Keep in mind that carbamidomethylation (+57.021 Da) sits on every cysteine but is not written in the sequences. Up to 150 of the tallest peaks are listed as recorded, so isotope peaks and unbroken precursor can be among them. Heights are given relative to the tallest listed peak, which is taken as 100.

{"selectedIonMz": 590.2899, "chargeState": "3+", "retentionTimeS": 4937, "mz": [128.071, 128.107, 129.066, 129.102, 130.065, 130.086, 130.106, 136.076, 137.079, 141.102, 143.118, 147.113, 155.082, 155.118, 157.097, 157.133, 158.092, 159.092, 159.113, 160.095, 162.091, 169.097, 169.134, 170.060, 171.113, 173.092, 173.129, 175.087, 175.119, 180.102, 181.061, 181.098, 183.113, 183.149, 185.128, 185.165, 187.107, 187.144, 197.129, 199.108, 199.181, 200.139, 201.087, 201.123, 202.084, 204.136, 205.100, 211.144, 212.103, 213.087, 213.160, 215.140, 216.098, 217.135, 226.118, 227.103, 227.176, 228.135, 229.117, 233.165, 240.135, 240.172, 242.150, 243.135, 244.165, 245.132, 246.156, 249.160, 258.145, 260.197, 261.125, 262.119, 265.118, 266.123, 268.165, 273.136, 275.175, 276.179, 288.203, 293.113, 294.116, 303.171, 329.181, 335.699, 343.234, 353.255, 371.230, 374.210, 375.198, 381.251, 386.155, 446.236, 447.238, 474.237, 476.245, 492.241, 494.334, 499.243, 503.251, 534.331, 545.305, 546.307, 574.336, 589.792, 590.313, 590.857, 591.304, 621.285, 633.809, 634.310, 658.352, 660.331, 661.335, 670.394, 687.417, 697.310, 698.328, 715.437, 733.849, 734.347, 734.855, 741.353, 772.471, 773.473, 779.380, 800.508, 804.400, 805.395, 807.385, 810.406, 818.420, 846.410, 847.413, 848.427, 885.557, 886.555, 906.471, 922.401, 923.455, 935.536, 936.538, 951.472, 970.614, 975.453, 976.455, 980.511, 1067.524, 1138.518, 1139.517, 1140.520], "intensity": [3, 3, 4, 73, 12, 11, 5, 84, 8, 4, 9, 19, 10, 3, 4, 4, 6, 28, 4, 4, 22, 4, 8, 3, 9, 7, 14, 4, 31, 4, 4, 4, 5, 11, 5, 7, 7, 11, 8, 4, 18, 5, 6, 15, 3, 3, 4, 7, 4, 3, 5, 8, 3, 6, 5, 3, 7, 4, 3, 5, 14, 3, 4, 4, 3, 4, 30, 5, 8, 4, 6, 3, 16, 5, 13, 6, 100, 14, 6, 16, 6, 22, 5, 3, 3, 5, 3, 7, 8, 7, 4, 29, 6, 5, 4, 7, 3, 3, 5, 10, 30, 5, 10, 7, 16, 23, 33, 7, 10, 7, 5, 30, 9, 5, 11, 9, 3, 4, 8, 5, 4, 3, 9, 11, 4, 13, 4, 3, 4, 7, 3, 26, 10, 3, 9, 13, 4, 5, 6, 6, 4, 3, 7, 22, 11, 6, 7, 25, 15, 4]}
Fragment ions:
m/z 175.12: y1
m/z 246.16: y2
m/z 375.20: y3
m/z 446.24: y4
m/z 545.31: y5
m/z 660.33: y6
m/z 846.41: y7
m/z 975.45: y8
m/z 1138.52: y9
m/z 633.81: y10^2
m/z 698.33: y11^2
m/z 733.85: y12^2
m/z 303.17: b2
m/z 374.21: b3
m/z 503.25: b4
m/z 923.46: b7
m/z 158.09: y1-NH3
m/z 162.09: a1
m/z 275.18: a2
m/z 143.12: internal VA-CO
m/z 157.13: internal LA-CO
m/z 171.11: internal VA
m/z 173.09: internal AE-CO
m/z 185.13: internal LA
m/z 201.09: internal AE
m/z 240.14: internal EK-H2O
m/z 258.15: internal EK
m/z 265.12: internal YE-CO
m/z 293.11: internal YE
m/z 329.18: internal AEK
m/z 136.08: imm Y
m/z 159.09: imm W
m/z 137.08: imm Y iso1
m/z 160.10: imm W iso1
m/z 266.12: internal YE-CO iso1
m/z 276.18: a2 iso1
m/z 294.12: internal YE iso1
m/z 447.24: y4 iso1
m/z 546.31: y5 iso1
m/z 634.31: y10^2 iso1
m/z 661.34: y6 iso1
m/z 734.35: y12^2 iso1
m/z 734.86: y12^2 iso2
m/z 847.41: y7 iso1
m/z 976.46: y8 iso1
m/z 1139.52: y9 iso1
m/z 1140.52: y9 iso2
Rank 1: (+26.02)-YLAEKYEWDVAEAR
ID confidence: high
Other contenders: nothing close
Calculated mass: 1767.8468 Da; Intensity explained: 50%; Bond coverage: 12 of 13; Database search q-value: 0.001; From protein: Elongation factor 2 (EEF2, P13639); Observed mass: 1767.848 Da; Stretches of unproven order: Y1-L2

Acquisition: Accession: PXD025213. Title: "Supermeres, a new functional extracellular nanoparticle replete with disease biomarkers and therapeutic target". Species of origin: Homo sapiens. The peptides result from digestion with trypsin. The instrument was Q Exactive Plus, and the fragmentation method was HCD.